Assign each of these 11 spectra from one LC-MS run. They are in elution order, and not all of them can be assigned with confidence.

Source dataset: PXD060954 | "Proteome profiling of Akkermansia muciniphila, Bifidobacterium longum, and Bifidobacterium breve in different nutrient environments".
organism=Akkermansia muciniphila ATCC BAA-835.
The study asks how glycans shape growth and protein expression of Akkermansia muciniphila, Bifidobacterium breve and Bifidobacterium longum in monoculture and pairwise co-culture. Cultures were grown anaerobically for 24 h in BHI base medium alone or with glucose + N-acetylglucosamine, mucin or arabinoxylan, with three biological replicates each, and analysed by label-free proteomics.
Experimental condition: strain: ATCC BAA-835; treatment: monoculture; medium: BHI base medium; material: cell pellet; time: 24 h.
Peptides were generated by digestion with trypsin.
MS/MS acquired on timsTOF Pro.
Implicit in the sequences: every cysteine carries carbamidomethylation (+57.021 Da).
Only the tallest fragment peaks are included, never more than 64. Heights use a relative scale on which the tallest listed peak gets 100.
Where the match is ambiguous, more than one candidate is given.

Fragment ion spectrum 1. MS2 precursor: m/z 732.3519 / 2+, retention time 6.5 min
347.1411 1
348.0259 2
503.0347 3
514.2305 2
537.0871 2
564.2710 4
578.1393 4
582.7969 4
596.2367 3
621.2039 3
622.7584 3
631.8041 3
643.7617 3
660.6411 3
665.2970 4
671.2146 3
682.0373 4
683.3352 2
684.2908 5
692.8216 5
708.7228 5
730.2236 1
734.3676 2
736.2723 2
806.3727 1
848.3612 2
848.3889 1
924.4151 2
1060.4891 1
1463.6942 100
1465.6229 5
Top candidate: no confident match

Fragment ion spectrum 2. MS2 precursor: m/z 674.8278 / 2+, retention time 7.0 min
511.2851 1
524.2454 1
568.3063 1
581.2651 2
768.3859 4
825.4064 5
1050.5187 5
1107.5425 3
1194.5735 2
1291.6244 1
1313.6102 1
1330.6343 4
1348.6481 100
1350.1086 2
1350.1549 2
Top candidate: no peptide assigned

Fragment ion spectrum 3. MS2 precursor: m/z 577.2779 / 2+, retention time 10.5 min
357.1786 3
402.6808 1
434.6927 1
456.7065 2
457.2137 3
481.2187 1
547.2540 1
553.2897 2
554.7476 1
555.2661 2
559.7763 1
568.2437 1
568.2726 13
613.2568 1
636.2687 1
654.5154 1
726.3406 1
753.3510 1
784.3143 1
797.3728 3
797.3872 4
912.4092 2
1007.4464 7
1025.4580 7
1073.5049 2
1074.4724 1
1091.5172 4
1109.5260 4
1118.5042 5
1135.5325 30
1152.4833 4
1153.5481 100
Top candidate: none found

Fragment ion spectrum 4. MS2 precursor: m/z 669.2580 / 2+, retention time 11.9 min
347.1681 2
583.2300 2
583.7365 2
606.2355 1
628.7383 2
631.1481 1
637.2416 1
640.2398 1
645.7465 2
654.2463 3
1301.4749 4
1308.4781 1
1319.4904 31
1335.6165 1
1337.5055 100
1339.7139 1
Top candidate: unidentified

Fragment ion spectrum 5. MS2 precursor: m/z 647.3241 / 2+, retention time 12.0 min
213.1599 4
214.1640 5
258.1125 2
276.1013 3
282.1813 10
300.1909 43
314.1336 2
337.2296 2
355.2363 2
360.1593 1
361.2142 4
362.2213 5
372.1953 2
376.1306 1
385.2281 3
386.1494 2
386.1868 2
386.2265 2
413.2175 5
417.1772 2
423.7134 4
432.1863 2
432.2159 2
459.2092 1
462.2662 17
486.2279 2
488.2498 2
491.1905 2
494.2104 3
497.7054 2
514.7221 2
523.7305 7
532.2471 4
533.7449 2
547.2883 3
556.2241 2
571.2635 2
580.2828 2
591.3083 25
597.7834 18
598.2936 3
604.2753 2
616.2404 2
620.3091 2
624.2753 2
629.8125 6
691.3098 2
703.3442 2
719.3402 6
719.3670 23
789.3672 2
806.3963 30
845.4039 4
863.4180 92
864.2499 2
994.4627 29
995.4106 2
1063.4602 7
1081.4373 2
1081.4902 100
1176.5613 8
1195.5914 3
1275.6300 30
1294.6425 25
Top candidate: no reliable match

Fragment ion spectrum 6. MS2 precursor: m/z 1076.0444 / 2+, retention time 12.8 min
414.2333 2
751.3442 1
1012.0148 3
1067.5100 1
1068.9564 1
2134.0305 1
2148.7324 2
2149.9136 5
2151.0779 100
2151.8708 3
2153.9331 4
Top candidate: unidentified

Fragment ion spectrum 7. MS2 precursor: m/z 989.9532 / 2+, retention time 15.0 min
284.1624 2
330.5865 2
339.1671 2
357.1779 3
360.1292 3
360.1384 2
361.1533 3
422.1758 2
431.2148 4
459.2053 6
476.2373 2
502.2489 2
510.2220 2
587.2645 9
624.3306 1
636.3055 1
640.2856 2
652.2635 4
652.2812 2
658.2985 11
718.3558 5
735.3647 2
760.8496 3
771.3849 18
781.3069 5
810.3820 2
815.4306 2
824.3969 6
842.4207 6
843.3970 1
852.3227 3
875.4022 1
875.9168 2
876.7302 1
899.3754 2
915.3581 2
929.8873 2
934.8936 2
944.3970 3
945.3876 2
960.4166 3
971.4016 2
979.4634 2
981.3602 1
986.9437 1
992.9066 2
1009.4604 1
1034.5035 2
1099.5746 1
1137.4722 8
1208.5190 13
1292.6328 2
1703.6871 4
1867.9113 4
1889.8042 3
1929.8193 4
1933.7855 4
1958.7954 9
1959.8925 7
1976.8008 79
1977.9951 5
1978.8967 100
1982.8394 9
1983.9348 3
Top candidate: not identified

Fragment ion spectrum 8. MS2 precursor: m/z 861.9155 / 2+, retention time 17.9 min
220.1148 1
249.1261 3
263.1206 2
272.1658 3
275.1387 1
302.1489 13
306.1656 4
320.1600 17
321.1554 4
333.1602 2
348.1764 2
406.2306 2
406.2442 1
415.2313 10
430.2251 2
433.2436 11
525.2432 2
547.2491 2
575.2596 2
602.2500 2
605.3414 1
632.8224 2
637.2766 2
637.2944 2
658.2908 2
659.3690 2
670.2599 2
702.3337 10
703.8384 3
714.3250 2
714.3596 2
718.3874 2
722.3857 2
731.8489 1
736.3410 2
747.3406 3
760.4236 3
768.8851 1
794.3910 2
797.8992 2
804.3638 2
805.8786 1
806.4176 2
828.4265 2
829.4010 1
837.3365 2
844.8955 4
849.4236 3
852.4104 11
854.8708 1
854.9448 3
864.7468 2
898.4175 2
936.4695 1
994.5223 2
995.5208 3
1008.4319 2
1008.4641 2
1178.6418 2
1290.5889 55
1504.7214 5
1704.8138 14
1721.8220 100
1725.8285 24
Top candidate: not identified

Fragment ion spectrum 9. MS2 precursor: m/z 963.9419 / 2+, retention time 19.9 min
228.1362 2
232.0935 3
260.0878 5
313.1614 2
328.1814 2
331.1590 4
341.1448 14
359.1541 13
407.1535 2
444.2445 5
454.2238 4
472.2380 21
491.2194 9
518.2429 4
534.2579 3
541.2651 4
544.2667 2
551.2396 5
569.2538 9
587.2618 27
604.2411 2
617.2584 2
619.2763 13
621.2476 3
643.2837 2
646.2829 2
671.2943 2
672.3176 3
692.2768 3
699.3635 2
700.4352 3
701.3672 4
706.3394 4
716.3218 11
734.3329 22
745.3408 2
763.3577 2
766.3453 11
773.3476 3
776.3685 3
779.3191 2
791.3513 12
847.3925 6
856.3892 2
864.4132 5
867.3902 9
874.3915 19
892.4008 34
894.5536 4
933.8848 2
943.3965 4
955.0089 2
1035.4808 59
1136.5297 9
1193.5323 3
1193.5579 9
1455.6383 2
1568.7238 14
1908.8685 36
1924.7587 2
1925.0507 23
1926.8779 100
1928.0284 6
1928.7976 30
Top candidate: unidentified

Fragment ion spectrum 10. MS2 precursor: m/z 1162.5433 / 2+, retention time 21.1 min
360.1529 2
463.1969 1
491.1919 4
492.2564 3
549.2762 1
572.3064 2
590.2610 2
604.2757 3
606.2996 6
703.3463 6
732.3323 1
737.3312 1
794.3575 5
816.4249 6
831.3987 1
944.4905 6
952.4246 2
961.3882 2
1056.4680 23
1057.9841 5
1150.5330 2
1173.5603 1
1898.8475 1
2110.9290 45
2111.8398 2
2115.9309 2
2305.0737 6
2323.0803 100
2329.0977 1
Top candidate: not identified
Some peaks fit a peptide that may have been co-isolated: VIPDFMIQGGDPTGTGMGGPGYR [z=2] - 492.2564 y4; 549.2762 y5; 572.3064 b5; 606.2996 y6; 703.3463 b6; 794.3575 y8; 944.4905 b8; 952.4246 y10; 1150.5330 y12; 1173.5603 b11; 1898.8475 y19; 2110.9290 y21

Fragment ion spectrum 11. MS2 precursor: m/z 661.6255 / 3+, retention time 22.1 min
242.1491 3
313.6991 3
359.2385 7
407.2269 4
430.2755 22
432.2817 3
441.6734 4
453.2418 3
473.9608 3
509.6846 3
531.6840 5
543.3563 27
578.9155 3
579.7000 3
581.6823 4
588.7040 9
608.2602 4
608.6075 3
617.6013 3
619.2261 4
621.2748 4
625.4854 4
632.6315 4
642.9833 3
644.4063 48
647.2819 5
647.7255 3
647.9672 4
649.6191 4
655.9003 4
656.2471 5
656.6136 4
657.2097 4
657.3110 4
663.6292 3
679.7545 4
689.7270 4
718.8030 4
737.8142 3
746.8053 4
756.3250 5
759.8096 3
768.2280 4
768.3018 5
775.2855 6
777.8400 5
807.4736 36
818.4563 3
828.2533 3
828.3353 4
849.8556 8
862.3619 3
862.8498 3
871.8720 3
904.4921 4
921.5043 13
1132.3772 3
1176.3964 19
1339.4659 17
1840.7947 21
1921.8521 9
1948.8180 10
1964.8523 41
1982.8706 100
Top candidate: unidentified